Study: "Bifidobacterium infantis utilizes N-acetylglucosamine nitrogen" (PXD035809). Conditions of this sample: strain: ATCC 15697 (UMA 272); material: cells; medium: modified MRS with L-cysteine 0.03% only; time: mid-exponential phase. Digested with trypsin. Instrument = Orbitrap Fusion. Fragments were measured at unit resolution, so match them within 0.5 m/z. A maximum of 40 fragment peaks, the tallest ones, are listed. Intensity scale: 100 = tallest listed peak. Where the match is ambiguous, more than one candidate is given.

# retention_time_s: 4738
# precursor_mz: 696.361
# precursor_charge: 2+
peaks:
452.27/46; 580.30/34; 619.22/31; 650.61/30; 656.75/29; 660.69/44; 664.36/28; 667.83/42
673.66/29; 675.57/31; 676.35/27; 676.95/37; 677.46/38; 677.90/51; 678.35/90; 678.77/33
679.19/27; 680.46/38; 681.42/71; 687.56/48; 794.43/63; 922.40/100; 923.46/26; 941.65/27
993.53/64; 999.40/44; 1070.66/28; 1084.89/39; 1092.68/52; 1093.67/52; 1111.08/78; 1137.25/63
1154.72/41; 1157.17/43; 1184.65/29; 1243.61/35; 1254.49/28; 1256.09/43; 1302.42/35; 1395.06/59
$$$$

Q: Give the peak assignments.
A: 580.30 [y4]; 681.42 [y5 +T]; 794.43 [y6 +L]; 922.40 [y7 +Q]; 993.53 [y8 +A]; 1092.68 [y9 +V]; 941.65 [b9]; 1070.66 [b10 +E]; 664.36 [y5-NH3]; 452.27 [b5-H2O]; 687.56 [precursor-H2O^2]

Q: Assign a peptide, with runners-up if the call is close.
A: EAVVAQLTEEFR (very high, 99%)